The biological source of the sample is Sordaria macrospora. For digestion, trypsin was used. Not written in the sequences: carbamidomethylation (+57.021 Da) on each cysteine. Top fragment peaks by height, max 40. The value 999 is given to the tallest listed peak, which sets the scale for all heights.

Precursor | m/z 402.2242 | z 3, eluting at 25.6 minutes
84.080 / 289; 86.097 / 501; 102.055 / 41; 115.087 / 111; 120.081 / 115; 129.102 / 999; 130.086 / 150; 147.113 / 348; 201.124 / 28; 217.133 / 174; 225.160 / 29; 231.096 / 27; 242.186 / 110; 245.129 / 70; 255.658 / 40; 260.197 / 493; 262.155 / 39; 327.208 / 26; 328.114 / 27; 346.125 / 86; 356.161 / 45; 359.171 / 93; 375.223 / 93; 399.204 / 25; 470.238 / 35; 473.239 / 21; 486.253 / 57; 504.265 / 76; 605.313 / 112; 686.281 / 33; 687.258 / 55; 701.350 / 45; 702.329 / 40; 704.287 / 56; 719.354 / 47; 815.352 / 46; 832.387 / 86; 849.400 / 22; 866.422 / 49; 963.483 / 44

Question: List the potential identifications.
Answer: LKPFNTEDIK
ID confidence: 0.99
Not ruled out: none

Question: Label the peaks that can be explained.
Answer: 129.10 = y(1)-H2O | 86.10 = Imm-L/I | 260.20 = y(2) | 147.11 = y(1) | 84.08 = Imm-K-NH3 | 217.13 = int(PF-CO) | 130.09 = y(1)-NH3 | 120.08 = Imm-F | 605.31 = y(5) | 242.19 = b(2) | 359.17 = int(PFN) | 375.22 = y(3) | 346.13 = int(TED) | 504.27 = y(4) | 245.13 = int(PF) | 486.25 = y(4)-H2O | 704.29 = int(PFNTED) | 866.42 = y(7) | 719.35 = y(6) | 701.35 = y(6)-H2O | 963.48 = y(8) | 102.06 = Imm-E | 702.33 = y(6)-NH3 | 225.16 = b(2)-NH3 | 231.10 = int(TE) | 328.11 = int(TED-H2O) | 849.40 = y(7)-NH3 | 473.24 = b(8)++

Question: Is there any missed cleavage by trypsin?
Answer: The peptide contains none.

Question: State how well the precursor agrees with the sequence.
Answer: Calc. m/z 402.2239, error +0.7 ppm.

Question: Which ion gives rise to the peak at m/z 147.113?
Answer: The peak at m/z 147.113 comes from y(1), that is, the last residue (K), charge 1+.